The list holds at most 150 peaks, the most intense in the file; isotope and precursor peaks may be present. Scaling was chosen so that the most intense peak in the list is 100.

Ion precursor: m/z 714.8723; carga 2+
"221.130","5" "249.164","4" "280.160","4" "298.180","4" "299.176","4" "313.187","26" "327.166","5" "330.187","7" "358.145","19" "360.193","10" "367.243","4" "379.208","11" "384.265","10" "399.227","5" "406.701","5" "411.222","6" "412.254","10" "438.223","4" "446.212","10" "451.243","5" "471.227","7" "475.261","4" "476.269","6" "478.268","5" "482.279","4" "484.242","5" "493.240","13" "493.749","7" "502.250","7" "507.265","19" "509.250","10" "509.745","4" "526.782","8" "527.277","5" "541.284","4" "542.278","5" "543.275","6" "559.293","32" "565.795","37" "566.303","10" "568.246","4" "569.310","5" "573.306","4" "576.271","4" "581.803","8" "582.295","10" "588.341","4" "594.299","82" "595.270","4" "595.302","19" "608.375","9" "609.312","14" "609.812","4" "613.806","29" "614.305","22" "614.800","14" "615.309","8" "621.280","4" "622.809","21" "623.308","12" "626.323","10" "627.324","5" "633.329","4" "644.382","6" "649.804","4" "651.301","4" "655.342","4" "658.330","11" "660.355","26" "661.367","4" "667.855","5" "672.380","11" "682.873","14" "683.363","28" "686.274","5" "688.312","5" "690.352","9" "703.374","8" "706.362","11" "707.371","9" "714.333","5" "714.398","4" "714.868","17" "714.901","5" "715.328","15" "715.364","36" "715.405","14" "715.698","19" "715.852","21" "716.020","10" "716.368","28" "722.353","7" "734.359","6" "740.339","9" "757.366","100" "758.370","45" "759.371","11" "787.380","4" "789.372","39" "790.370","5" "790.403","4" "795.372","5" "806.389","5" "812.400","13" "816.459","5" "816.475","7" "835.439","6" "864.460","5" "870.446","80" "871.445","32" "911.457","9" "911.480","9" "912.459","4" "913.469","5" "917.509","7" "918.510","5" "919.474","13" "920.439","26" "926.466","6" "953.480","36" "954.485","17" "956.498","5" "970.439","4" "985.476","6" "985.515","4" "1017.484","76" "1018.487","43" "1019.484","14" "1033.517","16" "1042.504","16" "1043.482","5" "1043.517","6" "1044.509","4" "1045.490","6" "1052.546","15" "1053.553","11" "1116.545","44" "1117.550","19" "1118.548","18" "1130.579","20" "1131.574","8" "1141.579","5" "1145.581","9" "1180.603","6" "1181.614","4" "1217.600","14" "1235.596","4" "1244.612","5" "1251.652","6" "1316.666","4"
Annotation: y6 (757.366); y5 (594.299); y7 (870.446); y8 (1017.484); y6 isotope (758.370); y9 (1116.545); y8 isotope (1018.487); y8-CH4SO (953.480); b5 (559.293); y7 isotope (871.445); y10-H2O++ (613.806); b3 (313.187); y10-H2O++ isotope (614.305); y10++ (622.809); y4 (507.265); y9 isotope (1117.550); y5 isotope (595.302); y9 2nd isotope (1118.548); y8-CH4SO isotope (954.485); parent++ (714.868); b9-NH3 (1033.517); y8 2nd isotope (1019.484); parent-CH4SO++ (682.873); y10++ isotope (623.308); y3 (379.208); parent-NH3++ (706.362); y11++ (658.330); b6 (672.380); y6 2nd isotope (759.371); b4 (412.254); internal VM[Oxidation]L (360.193); y8++ (509.250); y6-NH3 (740.339); b6-CH4SO (608.375); b7 (835.439); a6 (644.382); y11-CH4SO (1251.652); y10 (1244.612); y11-NH3++ (649.804); b6-NH3 (655.342); b5-H2O (541.284)
Match: IAQVM[Oxidation]LYSQGFR
Reliability: 0.99
Close rivals: none in contention
Modifications: oxidation on M5; Precursor mass error: +4.8 ppm; Matched intensity: 51%; Species: Homo sapiens; Specificity: one end was not made by the enzyme; Order taken from the database: G10-R12

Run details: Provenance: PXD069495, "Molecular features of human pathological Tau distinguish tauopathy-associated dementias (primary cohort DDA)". Taxonomy: Homo sapiens. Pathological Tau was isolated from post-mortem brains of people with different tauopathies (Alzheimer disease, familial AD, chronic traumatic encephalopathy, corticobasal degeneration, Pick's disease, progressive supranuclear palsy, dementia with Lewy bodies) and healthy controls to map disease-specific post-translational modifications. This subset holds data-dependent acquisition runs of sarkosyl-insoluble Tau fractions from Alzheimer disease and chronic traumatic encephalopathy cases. The sample: material: cerebral cortex; clinical group: chronic traumatic encephalopathy; extract: sarkosyl-insoluble fraction. Proteins were proteolysed with trypsin. Instrument for these spectra: timsTOF Pro.